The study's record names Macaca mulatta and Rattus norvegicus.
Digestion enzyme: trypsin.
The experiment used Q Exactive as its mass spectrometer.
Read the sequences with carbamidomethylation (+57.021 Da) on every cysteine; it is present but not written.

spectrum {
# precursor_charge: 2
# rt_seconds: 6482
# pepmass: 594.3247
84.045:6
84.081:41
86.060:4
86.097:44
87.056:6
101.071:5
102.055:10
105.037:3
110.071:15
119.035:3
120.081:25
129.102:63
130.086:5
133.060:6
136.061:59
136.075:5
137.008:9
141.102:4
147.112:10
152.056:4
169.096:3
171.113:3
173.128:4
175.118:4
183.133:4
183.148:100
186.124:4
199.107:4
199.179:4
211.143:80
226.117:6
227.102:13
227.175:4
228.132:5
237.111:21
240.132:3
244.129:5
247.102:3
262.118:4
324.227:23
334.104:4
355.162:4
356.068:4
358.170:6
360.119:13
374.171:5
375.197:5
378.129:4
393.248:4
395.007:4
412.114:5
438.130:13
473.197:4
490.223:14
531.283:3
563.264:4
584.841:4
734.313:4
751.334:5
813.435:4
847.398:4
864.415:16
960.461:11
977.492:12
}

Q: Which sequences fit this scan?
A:
1. PIILNFDKNN: 99%

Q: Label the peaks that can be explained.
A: Imm-K-NH3 84.081, Imm-L/I 86.097, Imm-N 87.056, Imm-F 120.081, y1 133.060, a2 183.148, internal II-CO 199.179, b2 211.143, internal II 227.175, internal LN 228.132, internal DK 244.129, y2 247.102, internal NF 262.118, b3 324.227, y3-NH3 358.170, y3 375.197, y4-NH3 473.197, y4 490.223, y6-NH3 734.313, y6 751.334, y7-NH3 847.398, y7 864.415, y8 977.492

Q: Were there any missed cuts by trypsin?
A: 1, located after K8.

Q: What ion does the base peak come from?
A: m/z 183.148 = a2; the first 2 residues (PI), charge 1+, minus CO.

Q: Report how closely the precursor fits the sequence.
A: With a calculated m/z of 594.3246, the error comes to +0.2 ppm.

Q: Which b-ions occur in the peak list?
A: b2 and b3.